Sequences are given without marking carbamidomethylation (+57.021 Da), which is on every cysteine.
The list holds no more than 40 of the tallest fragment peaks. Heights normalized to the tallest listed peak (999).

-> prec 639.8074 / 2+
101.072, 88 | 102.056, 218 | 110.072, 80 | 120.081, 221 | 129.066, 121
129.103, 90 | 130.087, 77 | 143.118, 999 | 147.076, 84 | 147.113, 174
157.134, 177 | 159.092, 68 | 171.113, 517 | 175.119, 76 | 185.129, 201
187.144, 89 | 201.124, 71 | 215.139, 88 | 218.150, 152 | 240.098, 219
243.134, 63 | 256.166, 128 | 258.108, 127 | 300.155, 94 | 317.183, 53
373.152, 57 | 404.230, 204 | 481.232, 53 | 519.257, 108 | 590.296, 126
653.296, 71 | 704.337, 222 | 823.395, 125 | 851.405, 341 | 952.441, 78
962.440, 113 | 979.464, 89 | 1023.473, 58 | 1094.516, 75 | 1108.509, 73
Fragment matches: 147.113 = y1, 218.150 = y2, 404.230 = y3, 519.257 = y4, 590.296 = y5, 704.337 = y6, 851.405 = y7, 979.464 = y8, 1108.509 = y9, 171.113 = b2, 300.155 = b3, 129.103 = y1-H2O, 130.087 = y1-NH3, 201.124 = y2-NH3, 962.440 = y8-NH3, 481.232 = y8-H2O 2+, 143.118 = a2, 215.139 = internal-LE-CO, 240.098 = internal-EQ-H2O, 243.134 = internal-LE, 258.108 = internal-EQ, 373.152 = internal-ADW, 101.072 = imm Q, 102.056 = imm E, 120.081 = imm F, 159.092 = imm W
Peptide: GLEQFNADWAK
Match probability: 99%
Chemical formula: C58H83N15O18
Calculated monoisotopic mass: 1277.6041 Da
Mass error: -3.0 ppm
Order not shown by the fragments: G1-L2

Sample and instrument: The sample analysed here came from Paracoccus denitrificans PD1222. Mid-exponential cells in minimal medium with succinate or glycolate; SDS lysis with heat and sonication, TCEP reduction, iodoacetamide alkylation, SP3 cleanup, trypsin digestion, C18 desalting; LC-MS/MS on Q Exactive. The proteins were cleaved with trypsin. Data were collected on Q Exactive.